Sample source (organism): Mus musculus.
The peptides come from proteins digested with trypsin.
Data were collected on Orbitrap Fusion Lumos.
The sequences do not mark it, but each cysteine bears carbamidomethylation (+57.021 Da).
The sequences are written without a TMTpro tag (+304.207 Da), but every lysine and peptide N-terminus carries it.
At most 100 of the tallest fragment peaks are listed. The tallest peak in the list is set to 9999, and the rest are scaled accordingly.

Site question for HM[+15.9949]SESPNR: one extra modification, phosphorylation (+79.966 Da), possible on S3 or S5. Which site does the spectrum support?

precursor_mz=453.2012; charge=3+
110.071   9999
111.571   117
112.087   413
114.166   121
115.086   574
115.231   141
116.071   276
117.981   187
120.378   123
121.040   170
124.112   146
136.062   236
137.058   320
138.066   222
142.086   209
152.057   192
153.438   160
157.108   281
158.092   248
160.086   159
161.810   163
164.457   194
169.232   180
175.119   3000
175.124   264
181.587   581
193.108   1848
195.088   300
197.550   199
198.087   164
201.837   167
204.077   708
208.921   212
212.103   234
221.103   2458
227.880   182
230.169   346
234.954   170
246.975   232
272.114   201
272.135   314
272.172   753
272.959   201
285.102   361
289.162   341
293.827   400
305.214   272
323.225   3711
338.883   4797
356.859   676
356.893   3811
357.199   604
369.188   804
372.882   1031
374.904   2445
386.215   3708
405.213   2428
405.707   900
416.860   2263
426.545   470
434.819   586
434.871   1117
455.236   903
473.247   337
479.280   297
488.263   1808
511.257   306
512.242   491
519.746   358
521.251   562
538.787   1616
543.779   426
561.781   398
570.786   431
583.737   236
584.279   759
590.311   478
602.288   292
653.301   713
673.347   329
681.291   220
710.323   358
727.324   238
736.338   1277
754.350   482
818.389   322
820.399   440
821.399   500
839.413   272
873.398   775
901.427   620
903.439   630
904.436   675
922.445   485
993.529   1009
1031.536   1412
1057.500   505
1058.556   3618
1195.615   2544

S3, not S5, is consistent with y4 at 473.247 and y5 at 602.288. The site of modification is S3; the peptide is HM[+15.9949]S[+79.9663]ESPNR.

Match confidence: fairly confident
Could also be: HM[+15.9949]SES[+79.9663]PNR [doubtful]
Matched peaks for the leading candidate: 110.071 is immonium H | 386.215 is y3 | 175.119 is y1 | 455.236 is y4-H2O | 369.188 is y3-NH3 | 584.279 is y5-H2O | 112.087 is immonium R-NH3 | 289.162 is y2 | 473.247 is y4 | 272.135 is y2-NH3 | 602.288 is y5 | 157.108 is y1-H2O | 305.214 is tag ion | 158.092 is y1-NH3